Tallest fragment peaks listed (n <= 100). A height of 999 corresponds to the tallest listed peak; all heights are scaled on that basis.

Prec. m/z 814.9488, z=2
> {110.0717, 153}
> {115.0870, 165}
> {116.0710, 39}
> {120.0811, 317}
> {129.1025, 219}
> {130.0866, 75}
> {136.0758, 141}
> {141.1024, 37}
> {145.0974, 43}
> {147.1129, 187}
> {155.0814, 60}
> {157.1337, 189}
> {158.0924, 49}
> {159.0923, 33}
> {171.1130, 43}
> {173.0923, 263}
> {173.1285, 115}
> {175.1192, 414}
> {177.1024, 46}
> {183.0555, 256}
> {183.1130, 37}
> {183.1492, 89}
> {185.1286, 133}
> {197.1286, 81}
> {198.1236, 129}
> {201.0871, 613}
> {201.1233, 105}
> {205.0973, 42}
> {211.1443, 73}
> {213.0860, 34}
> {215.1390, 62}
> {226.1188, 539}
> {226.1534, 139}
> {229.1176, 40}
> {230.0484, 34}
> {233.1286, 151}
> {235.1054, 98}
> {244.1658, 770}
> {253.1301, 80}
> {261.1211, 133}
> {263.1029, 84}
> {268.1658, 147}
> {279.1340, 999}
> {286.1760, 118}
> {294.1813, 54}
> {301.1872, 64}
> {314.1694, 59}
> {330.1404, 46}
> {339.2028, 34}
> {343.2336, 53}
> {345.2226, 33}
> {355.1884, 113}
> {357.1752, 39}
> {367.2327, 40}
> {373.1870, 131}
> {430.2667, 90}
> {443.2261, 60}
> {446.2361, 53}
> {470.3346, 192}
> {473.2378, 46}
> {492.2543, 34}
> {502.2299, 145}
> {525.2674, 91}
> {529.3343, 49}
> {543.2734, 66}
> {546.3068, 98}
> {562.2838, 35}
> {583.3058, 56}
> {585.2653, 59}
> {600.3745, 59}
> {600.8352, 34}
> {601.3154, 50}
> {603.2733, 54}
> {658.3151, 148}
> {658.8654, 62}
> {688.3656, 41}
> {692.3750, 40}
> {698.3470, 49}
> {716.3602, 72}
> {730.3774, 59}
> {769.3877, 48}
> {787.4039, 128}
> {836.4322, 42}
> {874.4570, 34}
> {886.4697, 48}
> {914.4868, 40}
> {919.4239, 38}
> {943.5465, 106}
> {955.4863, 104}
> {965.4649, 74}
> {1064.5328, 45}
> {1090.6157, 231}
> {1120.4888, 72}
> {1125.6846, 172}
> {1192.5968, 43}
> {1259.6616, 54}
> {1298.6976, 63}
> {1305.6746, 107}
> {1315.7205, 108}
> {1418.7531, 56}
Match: AELPQFETLAVSVPK
Match confidence: 99%
Molecular formula: C75H121N17O23; Precursor mass error: +0.6 ppm; Matched intensity: 34%; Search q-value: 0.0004; Precursor neutral mass: 1627.883 Da
Peak identities: 244.17: y2, 201.09: b2, 120.08: Imm-F, 173.09: a2, 1090.62: y10, 129.10: y1-18, 147.11: y1, 502.23: PQFE internal, 226.15: y2-18, 373.19: PQF internal, 286.18: a3, 1315.72: y12, 943.55: y9, 430.27: y4, 130.09: y1-17, 716.36: PQFETL internal, 1298.70: y12-17, 600.37: y6, 314.17: b3, 603.27: PQFET internal, 343.23: y3, 529.33: y5, 339.20: LPQ internal, 600.84: y11-18(2+)

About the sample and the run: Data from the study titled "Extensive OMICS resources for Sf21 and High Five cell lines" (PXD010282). The study covers Spodoptera frugiperda and Trichoplusia ni. Conditions of this sample: strain: Sf21; material: cells; extract: tryptic peptides, high pH reversed-phase prefractionated; method: MaxQuant Andromeda peak list, HCD FTMS. Proteins were digested with trypsin. Fragments with a clear isotope pattern were recalculated as singly charged ions.